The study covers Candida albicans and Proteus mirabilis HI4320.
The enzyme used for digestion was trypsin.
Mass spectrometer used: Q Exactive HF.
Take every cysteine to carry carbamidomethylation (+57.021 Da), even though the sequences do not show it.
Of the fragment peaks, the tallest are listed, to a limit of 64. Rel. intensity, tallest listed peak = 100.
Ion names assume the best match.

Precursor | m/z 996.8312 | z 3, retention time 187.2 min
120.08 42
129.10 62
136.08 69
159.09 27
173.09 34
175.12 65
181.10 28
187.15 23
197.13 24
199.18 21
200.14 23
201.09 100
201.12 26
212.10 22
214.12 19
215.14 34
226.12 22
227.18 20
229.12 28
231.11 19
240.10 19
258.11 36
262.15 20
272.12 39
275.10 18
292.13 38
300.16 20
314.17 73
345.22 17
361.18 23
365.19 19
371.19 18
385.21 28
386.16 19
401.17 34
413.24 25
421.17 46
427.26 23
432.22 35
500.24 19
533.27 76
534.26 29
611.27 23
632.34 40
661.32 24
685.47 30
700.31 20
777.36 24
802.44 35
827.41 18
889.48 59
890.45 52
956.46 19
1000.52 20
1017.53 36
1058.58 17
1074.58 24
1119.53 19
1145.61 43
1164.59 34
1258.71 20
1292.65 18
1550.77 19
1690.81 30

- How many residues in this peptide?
  The peptide has 28 residues.

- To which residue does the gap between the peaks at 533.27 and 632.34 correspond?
  Gap 99.07: valine (V), residue mass 99.07.

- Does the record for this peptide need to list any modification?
  None.

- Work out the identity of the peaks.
  y1 175.12
y3 361.18
y3++ 181.10
y4 432.22
y5 533.27
y6 632.34
y8 802.44
y9 889.48
y10 1017.53
y11 1164.59
y12 1292.65
b2 201.09
b3 314.17
b4 427.26
b8 827.41
b15-NH3 1550.77
a2 173.09
internal AGE-H2O 240.10
internal AGE 258.11
internal AEA 272.12
internal AEV 300.16
internal EIQ 371.19
internal IAEA 385.21
internal AEAE 401.17
internal VAEI 413.24
internal EIQE 500.24
immonium F 120.08

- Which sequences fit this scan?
  AEIIAEAEAEVAEIQEQFQSGLVTAGER - 0.99

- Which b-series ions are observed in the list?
  b2, b3, b4 and b8.

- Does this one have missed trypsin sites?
  None were missed.

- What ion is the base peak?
  The m/z 201.09 peak is b2, meaning the first 2 residues (AE), charge 1+.

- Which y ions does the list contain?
  y1, y3, y4, y5, y6, y8, y9, y10, y11 and y12.